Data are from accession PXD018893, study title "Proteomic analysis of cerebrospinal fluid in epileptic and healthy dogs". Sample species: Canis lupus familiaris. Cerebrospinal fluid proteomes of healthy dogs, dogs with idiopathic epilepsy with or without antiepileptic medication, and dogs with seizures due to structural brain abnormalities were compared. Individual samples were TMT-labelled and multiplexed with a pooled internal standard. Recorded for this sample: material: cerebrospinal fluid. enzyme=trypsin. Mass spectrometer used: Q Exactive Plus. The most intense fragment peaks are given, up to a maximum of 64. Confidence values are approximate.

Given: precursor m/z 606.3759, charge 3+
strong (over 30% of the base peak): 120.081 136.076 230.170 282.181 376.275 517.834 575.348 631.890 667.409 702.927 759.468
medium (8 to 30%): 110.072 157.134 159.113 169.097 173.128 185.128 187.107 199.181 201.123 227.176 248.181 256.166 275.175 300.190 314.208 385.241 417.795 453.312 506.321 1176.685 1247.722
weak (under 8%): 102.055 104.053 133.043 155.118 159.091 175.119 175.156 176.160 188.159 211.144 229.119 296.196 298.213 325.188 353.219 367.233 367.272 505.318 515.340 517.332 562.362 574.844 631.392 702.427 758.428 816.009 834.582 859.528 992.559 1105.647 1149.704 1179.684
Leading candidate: VSLLAAIDEATK(tmt)K(tmt) (99%)
Molecular formula: C76[13C]8H147N17[15N]2O24
Calculated mass: 1816.1075 Da
Intensity explained: 74%
Cleavages seen: 12 of 12
Protein's organism: Canis lupus
Stretches of unproven order: none
Marked peaks:
376.275 y_1
367.272 y_2^2
834.582 y_3
417.795 y_3^2
453.312 y_4^2
517.834 y_5^2
575.348 y_6^2
631.890 y_7^2
667.409 y_8^2
702.927 y_9^2
759.468 y_10^2
816.009 y_11^2
859.528 y_12^2
187.107 b_2
300.190 b_3
169.097 b_2-H2O
282.181 b_3-H2O
159.113 a_2
157.134 int(LA-CO)
173.128 int(SL-CO)
185.128 int(LA)
199.181 int(LL-CO)
201.123 int(SL)
227.176 int(LL)
229.119 int(ID)
256.166 int(LAA)
296.196 int(SLL-H2O)
298.213 int(LLA)
314.208 int(SLL)
102.055 immonium E
230.170 intact tag